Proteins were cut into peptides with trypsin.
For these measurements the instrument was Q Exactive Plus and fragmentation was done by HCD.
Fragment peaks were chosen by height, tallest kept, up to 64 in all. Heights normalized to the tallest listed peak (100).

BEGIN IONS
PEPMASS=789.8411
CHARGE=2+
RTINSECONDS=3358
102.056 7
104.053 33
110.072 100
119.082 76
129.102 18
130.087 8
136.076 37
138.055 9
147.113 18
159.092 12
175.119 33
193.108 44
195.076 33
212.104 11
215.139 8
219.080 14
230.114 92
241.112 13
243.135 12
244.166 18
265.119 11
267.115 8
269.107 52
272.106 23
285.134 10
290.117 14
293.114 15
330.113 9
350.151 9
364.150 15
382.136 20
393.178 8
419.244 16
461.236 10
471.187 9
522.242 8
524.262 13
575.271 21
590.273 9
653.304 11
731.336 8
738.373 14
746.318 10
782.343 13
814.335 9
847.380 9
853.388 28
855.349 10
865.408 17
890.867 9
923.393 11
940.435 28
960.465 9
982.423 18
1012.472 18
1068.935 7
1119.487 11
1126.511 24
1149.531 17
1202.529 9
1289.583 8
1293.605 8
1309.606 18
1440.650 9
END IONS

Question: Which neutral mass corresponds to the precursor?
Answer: 1577.668 Da; that is (m/z − 1.00728) times 2.

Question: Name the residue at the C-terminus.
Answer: The residue is lysine (K).

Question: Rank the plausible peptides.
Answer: GTMYWSDWGNHPK
How sure: 99%

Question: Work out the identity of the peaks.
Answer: imm(M) = 104.053, imm(H) = 110.072, y1-H2O = 129.102, y1-NH3 = 130.087, imm(Y) = 136.076, y1 = 147.113, imm(W) = 159.092, y2 = 244.166, b3-H2O = 272.106, b3 = 290.117, y6 = 738.373, y7 = 853.388, y8-NH3 = 923.393, y8 = 940.435, y9 = 1126.511, y10 = 1289.583

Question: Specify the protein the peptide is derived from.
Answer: Prolow-density lipoprotein receptor-related protein 1 (LRP1, Q07954), residues 4013 to 4025.

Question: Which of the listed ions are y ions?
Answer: y1, y2, y6, y7, y8, y9 and y10.

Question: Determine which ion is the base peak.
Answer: What appears at m/z 110.072 is imm(H), namely the immonium ion of histidine.

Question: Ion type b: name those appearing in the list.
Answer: b3.